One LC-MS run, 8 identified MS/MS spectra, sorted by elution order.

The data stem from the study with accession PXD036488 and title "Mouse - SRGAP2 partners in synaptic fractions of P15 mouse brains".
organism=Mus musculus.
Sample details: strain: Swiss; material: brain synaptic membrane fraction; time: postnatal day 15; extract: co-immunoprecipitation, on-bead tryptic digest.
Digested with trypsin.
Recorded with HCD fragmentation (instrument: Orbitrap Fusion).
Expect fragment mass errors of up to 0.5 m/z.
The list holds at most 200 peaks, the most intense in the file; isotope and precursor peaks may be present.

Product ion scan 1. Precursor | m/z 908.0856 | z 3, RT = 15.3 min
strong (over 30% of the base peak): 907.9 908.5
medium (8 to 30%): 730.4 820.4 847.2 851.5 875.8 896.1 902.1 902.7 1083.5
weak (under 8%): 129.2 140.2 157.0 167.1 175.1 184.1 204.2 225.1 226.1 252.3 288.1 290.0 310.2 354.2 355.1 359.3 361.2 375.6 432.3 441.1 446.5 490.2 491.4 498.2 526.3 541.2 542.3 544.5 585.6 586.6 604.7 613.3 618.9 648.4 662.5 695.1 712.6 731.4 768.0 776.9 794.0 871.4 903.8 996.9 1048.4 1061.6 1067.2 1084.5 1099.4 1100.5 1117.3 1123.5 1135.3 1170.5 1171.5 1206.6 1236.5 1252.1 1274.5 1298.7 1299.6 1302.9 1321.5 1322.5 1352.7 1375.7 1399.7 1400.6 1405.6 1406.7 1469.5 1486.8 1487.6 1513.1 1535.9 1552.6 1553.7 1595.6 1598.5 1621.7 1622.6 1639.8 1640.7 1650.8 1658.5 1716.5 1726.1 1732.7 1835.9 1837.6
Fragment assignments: 175.1 y1; 288.1 y2; 432.3 y4; 730.4 y7; 1083.5 y10; 1170.5 y11; 1298.7 y12; 1399.7 y13; 1486.8 y14; 1099.4 b10; 1236.5 b11; 618.9 b11²⁺; 662.5 b12²⁺; 1552.6 b14; 776.9 b14²⁺; 1639.8 b15; 820.4 b15²⁺; 996.9 b18²⁺; 1274.5 b24²⁺; 167.1 b2-H2O; 768.0 b14-H2O²⁺; 1621.7 b15-H2O; 1622.6 b15-NH3; 902.1 prec-H2O³⁺; 731.4 y7+i; 1084.5 y10+i; 1100.5 b10+i; 1171.5 y11+i; 1299.6 y12+i; 1400.6 y13+i; 1487.6 y14+i; 1640.7 b15+i
Plausible peptides:
1. SPDQRSEPSDHSTQSPQQPSNGSLR (prob. 0.90)
Modified residues: none
Chemical formula: C108H172N38O45
Calculated monoisotopic mass: 2721.2339 Da
Matched intensity: 29%
Protein's organism: Mus musculus
Observed mass: 2721.235 Da
Residues whose order the peaks leave open: S1-D10, P16-Q18, P19-N21, G22-S23

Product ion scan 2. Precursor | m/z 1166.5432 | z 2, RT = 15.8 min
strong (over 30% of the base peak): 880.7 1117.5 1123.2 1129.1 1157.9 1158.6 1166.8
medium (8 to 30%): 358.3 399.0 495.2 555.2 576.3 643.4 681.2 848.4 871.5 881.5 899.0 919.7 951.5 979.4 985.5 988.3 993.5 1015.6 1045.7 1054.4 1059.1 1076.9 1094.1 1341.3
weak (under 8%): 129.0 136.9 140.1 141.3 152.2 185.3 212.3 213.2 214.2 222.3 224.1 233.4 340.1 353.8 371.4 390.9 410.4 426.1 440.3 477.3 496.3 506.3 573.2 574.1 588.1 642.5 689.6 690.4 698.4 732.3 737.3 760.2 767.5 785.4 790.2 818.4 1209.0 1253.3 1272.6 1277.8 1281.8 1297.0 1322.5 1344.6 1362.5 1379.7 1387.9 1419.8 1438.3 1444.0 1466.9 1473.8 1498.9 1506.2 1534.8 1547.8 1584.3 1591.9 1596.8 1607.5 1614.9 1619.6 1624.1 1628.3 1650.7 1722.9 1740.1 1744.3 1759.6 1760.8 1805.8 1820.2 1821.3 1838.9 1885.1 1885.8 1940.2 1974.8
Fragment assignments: 358.3 y3; 495.2 y4; 681.2 y6; 818.4 y7; 1045.7 y9; 1547.8 y14; 880.7 y16²⁺; 371.4 b3; 573.2 b5; 785.4 b7; 1722.9 b16; 919.7 b17²⁺; 1974.8 b18; 988.3 b18²⁺; 340.1 y3-H2O; 477.3 y4-H2O; 871.5 y16-H2O²⁺; 224.1 b2-H2O; 440.3 b4-H2O; 555.2 b5-H2O; 767.5 b7-H2O; 214.2 a2; 1157.9 prec-H2O²⁺; 496.3 y4+i
Plausible peptides:
1. QIESDPDADKSTLNHADHPNK (prob. 0.99)
Modified residues: none
Chemical formula: C96H150N30O38
Calculated monoisotopic mass: 2331.0727 Da
Matched intensity: 28%
Protein's organism: Mus musculus
Observed mass: 2331.072 Da
Residues whose order the peaks leave open: Q1-E3, S4-D5, P6-D7, A8-T12, L13-N14, P19-K21

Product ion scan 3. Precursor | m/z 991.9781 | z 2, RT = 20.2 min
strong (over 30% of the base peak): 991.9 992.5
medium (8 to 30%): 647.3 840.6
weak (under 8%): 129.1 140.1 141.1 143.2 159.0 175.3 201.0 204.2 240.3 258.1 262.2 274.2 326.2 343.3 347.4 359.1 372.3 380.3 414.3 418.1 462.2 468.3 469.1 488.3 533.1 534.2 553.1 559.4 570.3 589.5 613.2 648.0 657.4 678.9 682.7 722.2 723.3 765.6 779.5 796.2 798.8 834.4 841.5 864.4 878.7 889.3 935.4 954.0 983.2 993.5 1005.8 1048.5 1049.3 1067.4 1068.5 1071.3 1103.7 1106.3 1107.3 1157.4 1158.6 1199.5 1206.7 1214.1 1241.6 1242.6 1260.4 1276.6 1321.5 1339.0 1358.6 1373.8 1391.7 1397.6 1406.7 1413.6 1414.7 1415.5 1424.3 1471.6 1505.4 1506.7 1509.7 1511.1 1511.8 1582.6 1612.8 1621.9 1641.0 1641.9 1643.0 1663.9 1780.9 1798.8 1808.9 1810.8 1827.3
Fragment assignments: 175.3 y1; 343.3 y3; 570.3 y5; 935.4 y8; 1206.7 y11; 647.3 y12²⁺; 840.6 y16²⁺; 462.2 b5; 834.4 b9; 1048.5 b11; 1413.6 b14; 1808.9 b18; 326.2 y3-NH3; 1276.6 y12-NH3; 1391.7 y13-NH3; 1612.8 a16; 1780.9 a18; 983.2 prec-H2O²⁺; 1049.3 b11+i; 1414.7 b14+i
Plausible peptides:
1. STDASLDSGVDVHEARPAR (prob. 0.99)
Modified residues: none
Chemical formula: C80H131N27O32
Calculated monoisotopic mass: 1981.9453 Da
Matched intensity: 17%
Protein's organism: Mus musculus
Observed mass: 1981.942 Da
Residues whose order the peaks leave open: S1-D3, A4-S5, L6-D7, V10-D11, V12-E14, A15-R16, P17-A18

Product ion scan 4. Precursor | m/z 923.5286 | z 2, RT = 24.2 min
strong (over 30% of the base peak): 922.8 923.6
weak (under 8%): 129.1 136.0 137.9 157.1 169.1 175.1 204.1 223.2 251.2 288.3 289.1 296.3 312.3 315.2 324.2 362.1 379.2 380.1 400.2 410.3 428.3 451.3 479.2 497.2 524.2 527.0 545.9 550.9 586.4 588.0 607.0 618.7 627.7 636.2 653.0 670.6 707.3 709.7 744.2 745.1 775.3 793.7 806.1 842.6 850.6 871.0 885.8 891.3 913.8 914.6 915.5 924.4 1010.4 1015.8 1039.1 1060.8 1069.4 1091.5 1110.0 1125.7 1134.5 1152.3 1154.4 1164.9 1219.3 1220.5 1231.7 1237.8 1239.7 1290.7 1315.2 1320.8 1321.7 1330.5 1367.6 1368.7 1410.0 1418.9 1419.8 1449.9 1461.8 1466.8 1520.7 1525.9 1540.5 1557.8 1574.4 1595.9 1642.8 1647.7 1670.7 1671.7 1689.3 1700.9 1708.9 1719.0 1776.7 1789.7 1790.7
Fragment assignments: 428.3 y4; 1239.7 y11; 1367.6 y12; 1466.8 y13; 1595.9 y14; 1708.9 y15; 251.2 b2; 380.1 b3; 479.2 b4; 545.9 b9²⁺; 1290.7 b11; 1418.9 b12; 850.6 b15²⁺; 129.1 y1-H2O; 410.3 y4-H2O; 1449.9 y13-NH3; 362.1 b3-H2O; 223.2 a2; 451.3 a4; 914.6 prec-H2O²⁺; 1419.8 b12+i
Plausible peptides:
1. HLEVQVEVREAKPALK (prob. 0.99)
Modified residues: none
Chemical formula: C82H140N24O24
Calculated monoisotopic mass: 1845.0472 Da
Matched intensity: 16%
Protein's organism: Mus musculus
Observed mass: 1845.043 Da
Residues whose order the peaks leave open: V6-R9, E10-A11, P13-L15

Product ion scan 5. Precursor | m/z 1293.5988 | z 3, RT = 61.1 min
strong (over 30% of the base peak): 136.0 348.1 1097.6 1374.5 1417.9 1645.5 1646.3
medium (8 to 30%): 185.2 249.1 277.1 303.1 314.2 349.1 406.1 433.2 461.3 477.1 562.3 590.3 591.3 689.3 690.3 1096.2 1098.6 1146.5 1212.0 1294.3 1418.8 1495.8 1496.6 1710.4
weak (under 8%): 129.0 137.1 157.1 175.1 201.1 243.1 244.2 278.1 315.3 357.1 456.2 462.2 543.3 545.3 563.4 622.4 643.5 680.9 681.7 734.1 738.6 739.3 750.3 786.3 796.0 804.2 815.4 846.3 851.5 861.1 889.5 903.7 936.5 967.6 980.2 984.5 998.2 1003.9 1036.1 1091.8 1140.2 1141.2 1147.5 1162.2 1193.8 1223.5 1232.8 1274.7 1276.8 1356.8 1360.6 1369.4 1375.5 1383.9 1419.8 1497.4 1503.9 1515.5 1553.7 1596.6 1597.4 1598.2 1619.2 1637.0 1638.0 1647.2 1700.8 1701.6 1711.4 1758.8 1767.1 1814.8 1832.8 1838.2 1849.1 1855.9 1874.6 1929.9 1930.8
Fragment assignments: 175.1 y1; 303.1 y2; 689.3 y6; 1360.6 y12; 680.9 y12²⁺; 796.0 y14²⁺; 967.6 y17²⁺; 1096.2 y20²⁺; 1146.5 y21²⁺; 1374.5 y25²⁺; 1417.9 y26²⁺; 1495.8 y28²⁺; 1097.6 y31³⁺; 185.2 b2; 348.1 b3; 461.3 b4; 889.5 b8; 786.3 y7-H2O; 433.2 a4; 562.3 a5; 590.3 y5 or b5; 1645.5 b31²⁺ or y31²⁺; 136.0 imm(Y); 690.3 y6+i
Plausible peptides:
1. ALYLEPSDGVSPTQETGEAQSQDDERSALDVASEQR (prob. 0.99)
Modified residues: none
Chemical formula: C159H252N46O67
Calculated monoisotopic mass: 3877.7726 Da
Matched intensity: 49%
Protein's organism: Mus musculus
Observed mass: 3877.775 Da
Residues whose order the peaks leave open: A1-L2, P6-D8, G9-V10, P12-E15, G17-A19, Q20-Q22, E25-D30, V31-E34

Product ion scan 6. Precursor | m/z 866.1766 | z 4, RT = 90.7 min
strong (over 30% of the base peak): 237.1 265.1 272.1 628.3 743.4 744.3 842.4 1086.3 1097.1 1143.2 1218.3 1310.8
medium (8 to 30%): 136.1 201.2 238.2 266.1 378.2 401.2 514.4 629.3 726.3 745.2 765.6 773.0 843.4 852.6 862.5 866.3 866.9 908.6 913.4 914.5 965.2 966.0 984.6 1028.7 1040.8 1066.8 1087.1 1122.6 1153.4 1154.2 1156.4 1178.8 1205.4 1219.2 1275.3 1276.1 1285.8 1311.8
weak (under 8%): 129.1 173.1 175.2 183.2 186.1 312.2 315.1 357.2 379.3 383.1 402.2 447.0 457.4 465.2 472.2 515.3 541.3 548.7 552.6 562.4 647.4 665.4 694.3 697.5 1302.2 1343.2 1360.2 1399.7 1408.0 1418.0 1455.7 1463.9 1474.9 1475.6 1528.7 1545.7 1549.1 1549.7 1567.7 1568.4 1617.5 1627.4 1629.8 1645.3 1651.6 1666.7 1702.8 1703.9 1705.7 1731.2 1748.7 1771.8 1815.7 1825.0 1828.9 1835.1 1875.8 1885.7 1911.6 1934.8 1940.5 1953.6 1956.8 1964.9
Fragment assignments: 175.2 y1; 272.1 y2; 401.2 y3; 201.2 y3²⁺; 628.3 y5; 743.4 y6; 842.4 y7; 913.4 y8; 457.4 y8²⁺; 697.5 y18³⁺; 1399.7 y24²⁺; 1463.9 y25²⁺; 1066.8 y28³⁺; 265.1 b2; 378.2 b3; 465.2 b4; 665.4 b6; 1528.7 b13; 1964.9 b17; 1040.8 b18²⁺; 1097.1 b19²⁺; 1153.4 b20²⁺; 1218.3 b21²⁺; 1275.3 b22²⁺; 1310.8 b23²⁺; 1360.2 b24²⁺; 1418.0 b25²⁺; 1474.9 b26²⁺; 383.1 y3-H2O; 237.1 a2; 514.4 y4 or y9²⁺; 1156.4 y10 or a10; 136.1 imm(Y); 379.3 b3+i; 402.2 y3+i; 629.3 y5+i; 744.3 y6+i; 843.4 y7+i; 914.5 y8+i
Plausible peptides:
1. TYLSAEYNLETSRHEGLDIIENAVDNLEPR (prob. 0.99)
Modified residues: none
Chemical formula: C149H233N41O54
Calculated monoisotopic mass: 3460.6747 Da
Matched intensity: 60%
Protein's organism: Mus musculus
Observed mass: 3460.677 Da
Residues whose order the peaks leave open: T1-Y2, Y7-S12, H14-L17

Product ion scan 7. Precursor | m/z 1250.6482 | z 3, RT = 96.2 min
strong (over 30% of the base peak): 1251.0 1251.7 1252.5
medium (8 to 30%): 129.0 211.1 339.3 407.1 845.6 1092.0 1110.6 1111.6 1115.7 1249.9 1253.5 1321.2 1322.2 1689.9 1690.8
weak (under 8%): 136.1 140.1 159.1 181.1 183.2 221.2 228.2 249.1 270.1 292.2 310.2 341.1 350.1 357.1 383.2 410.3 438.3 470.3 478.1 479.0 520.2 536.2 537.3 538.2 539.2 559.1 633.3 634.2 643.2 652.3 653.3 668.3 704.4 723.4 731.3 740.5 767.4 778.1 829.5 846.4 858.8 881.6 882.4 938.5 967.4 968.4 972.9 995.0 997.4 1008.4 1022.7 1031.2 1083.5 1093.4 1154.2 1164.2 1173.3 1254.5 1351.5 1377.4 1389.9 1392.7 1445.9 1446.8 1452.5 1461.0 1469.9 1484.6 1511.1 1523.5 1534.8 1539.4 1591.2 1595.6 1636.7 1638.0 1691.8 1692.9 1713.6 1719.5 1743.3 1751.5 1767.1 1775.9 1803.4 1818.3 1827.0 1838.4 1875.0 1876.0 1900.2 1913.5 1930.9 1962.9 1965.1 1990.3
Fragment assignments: 537.3 y4; 652.3 y5; 967.4 y8; 1351.5 y12; 740.5 y13²⁺; 1689.9 y15; 845.6 y15²⁺; 938.5 y17²⁺; 995.0 y18²⁺; 1173.3 y21²⁺; 1321.2 y24²⁺; 1377.4 y25²⁺; 1445.9 y26²⁺; 1636.7 y30²⁺; 1092.0 y30³⁺; 292.2 b2; 407.1 b3; 478.1 b4; 731.3 b7; 997.4 b9; 1110.6 b10; 767.4 b14²⁺; 881.6 b16²⁺; 1875.0 b17; 1031.2 b19²⁺; 1392.7 b26²⁺; 129.0 y1-H2O; 228.2 y2-H2O; 520.2 y4-NH3; 634.2 y5-H2O; 1164.2 y21-H2O²⁺; 1093.4 b10-NH3; 136.1 imm(Y); 538.2 y4+i; 968.4 y8+i; 1111.6 b10+i; 1690.8 y15+i
Plausible peptides:
1. YQDAPGVEHIPVVQIDLSVPLKVPGMPMSDQYVK (prob. 0.98)
Modified residues: none
Chemical formula: C170H269N41O50S2
Calculated monoisotopic mass: 3748.9208 Da
Matched intensity: 33%
Protein's organism: Mus musculus
Observed mass: 3748.923 Da
Residues whose order the peaks leave open: Y1-Q2, P5-V7, P11-V13, I15-D16, S18-V19, P20-L21, V23-M26, P27-S29, Q31-K34

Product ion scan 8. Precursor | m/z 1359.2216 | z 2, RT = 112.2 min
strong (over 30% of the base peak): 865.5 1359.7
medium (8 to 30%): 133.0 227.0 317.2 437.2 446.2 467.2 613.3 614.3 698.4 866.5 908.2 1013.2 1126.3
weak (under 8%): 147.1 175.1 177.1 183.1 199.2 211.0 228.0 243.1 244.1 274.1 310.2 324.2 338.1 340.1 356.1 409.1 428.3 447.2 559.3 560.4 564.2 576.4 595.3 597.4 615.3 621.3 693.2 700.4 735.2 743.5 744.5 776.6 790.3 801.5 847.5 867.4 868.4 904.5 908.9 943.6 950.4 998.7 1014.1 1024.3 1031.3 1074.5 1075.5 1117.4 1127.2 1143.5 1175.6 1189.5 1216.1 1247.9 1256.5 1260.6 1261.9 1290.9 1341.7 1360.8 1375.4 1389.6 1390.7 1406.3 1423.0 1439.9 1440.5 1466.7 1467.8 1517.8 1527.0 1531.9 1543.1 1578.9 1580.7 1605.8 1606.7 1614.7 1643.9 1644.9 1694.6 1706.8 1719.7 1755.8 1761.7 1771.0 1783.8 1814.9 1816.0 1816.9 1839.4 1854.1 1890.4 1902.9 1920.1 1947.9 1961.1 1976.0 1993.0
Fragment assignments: 147.1 y1; 317.2 y3; 446.2 y4; 559.3 y5; 801.5 y7; 1074.5 y9; 1189.5 y10; 1260.6 y11; 1389.6 y12; 1517.8 y13; 1814.9 y16; 908.2 y16²⁺; 1013.2 y18²⁺; 1126.3 y20²⁺; 338.1 b3; 467.2 b4; 564.2 b5; 693.2 b6; 790.3 b7; 1643.9 b15; 243.1 y2-NH3; 428.3 y4-H2O; 1439.9 b13-H2O; 310.2 a3; 447.2 y4+i; 1390.7 y12+i; 1644.9 b15+i; 1816.0 y16+i
Plausible peptides:
1. (pyro)-QLLEPEPIPLSKEADSWEIIEGLK (prob. 0.99)
Modified residues: cyclisation to pyroglutamate on the N-terminus
Chemical formula: C125H197N27O40
Calculated monoisotopic mass: 2716.4211 Da
Matched intensity: 27%
Protein's organism: Mus musculus
Observed mass: 2716.429 Da
Residues whose order the peaks leave open: Q1-L3, P9-S11, S16-W17, E18-I19, G22-L23